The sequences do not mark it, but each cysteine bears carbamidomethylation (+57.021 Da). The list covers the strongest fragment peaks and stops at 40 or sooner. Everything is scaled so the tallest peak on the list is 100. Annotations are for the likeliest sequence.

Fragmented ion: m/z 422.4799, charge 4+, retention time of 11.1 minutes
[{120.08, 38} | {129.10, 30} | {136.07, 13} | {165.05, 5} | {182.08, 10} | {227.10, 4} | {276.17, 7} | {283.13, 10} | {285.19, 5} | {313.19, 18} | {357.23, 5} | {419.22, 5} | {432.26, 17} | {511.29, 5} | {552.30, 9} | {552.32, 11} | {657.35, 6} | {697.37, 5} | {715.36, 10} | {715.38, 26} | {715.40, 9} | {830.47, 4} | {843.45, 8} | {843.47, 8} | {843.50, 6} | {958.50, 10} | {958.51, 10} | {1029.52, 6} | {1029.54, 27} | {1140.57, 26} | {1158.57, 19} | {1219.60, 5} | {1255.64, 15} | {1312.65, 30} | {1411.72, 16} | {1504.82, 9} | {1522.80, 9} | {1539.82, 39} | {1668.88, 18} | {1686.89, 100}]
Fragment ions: {"182.08": "y1", "283.13": "y2", "552.32": "y4", "715.38": "y5", "843.47": "y6", "958.50": "y7", "1029.54": "y8", "1158.57": "y9", "1255.64": "y10", "419.22": "y10(3+)", "1312.65": "y11", "1411.72": "y12", "1539.82": "y13", "276.17": "b2", "432.26": "b4", "697.37": "y5-18", "1140.57": "y9-18", "1522.80": "y13-17", "357.23": "b3-18", "1686.89": "precursor", "227.10": "int. PE", "285.19": "int. KVG", "120.08": "imm. F", "136.07": "imm. Y"}
Rank 1: FKVGPEADKYRLTY
Assignment confidence: 0.99
Monoisotopic mass: 1685.8777 Da
Protein match: Fibrinogen gamma chain (FGG, P02679)
Location: 291-304
Observed mass: 1685.890 Da

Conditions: Species sampled: Homo sapiens. The sample: material: citrate plasma; extract: peptides (anion exchange enrichment, C18 SPE); clinical group: severe COVID-19. Enzyme field: none; sample not digested. Mass spectrometer: Q Exactive Plus.